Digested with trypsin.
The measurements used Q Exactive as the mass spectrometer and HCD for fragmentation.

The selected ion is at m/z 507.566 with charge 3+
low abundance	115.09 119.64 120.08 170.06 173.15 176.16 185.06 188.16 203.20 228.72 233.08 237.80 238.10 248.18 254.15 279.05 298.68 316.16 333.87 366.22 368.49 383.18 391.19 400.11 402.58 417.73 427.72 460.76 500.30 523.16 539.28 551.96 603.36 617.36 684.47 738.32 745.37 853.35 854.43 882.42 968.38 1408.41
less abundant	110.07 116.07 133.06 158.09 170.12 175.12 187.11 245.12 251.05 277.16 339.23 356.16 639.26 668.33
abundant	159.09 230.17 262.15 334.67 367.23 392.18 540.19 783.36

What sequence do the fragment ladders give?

Precursor record: m/z 507.566 | charge 3+ | neutral mass 1519.676 Da.

In the y series, reading runs from the C-terminus and begins at water plus a proton (19.018):
y1 175.12: +156.10 = R
y2 262.15: +87.03 = S
y3 391.19: +129.04 = E
y4 540.19: +149.00 = C(+45.99)
y5 639.26: +99.07 = V
y6 738.32: +99.06 = V
y7 853.35: +115.03 = D
y8 968.38: +115.03 = D
Between the last y ion and the whole peptide (MH+): 552.30 = a gap (could be H + W, after taking off the terminal +229.16, in either order)

The b-ion series, read from the N-terminus, with a start of 1.007 (one proton):
b1 367.23: +366.22 = H with the terminal +229.16
b3 668.33: +301.10 = a gap (could be D + W, in either order)
b4 783.36: +115.03 = D
b5 882.42: +99.06 = V

Given the precursor mass, the b ion at 367.23 and the y ion at 968.38 break bonds that are 186.08 apart: W

The spectrum matches (tmt)-HWDDVVC(mmts)ESR, whose calculated mass is 1519.675 Da.

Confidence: 0.99
Identified fragments: immonium H = 110.07, y1-NH3+ = 158.09, immonium W = 159.09, y1+ = 175.12, cleaved tag = 230.17, y2-NH3+ = 245.12, int(C(mmts)E-CO) = 251.05, y2+ = 262.15, b2++ = 277.16, int(C(mmts)E) = 279.05, b3++ = 334.67, a1+ = 339.23, b1+ = 367.23, b4-H2O++ = 383.18, y3+ = 391.19, b4++ = 392.18, y4-NH3+ = 523.16, y4+ = 540.19, y5+ = 639.26, b3+ = 668.33, y6+ = 738.32, b4+ = 783.36, y7+ = 853.35, a5+ = 854.43, b5+ = 882.42, y8+ = 968.38